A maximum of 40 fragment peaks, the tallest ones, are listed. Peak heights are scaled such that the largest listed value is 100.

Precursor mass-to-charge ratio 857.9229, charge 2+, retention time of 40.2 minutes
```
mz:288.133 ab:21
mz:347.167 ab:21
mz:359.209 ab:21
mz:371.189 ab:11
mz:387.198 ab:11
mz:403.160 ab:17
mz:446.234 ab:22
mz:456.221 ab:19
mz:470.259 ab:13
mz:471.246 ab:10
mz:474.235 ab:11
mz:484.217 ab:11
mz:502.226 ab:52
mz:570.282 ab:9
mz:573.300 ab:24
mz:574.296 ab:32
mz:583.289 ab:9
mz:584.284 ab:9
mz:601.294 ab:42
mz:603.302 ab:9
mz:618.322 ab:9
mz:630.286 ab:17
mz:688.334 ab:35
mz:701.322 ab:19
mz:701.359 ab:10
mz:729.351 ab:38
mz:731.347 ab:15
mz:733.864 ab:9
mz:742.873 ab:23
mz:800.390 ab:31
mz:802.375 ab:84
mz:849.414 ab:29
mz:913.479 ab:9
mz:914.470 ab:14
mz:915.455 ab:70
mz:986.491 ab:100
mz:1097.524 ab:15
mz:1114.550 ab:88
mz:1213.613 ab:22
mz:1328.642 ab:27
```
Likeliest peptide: VMGVDVQALNNQVGDR
Est. probability: 99%
Mods: none | Formula: C70H119N23O25S | Calculated monoisotopic mass: 1713.8468 Da | Intensity explained: 86% | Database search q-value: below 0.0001 | Precursor neutral mass: 1713.831 Da | Order taken from the database: V1-M2, G14-R16
Explained peaks: b3 at 288.133; y3 at 347.167; a4 at 359.209; int(GVDV) at 371.189; b4 at 387.198; int(MGVD) at 403.160; y4 at 446.234; a5 at 474.235; b5-18 at 484.217; b5 at 502.226; a6 at 573.300; y5 at 574.296; b6-18 at 583.289; b6 at 601.294; y6 at 688.334; a7 at 701.359; b7 at 729.351; y14-18^2+ at 733.864; y14^2+ at 742.873; b8 at 800.390; y7 at 802.375; p-17^2+ at 849.414; b9 at 913.479; y8 at 915.455; y9 at 986.491; y10-17 at 1097.524; y10 at 1114.550; y11 at 1213.613; y12 at 1328.642

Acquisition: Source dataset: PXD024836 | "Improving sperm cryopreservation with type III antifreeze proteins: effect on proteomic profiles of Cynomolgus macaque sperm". Recorded for this sample: organism: Macaca fascicularis; material: sperm. The digesting enzyme was trypsin. Data acquired on timsTOF Pro.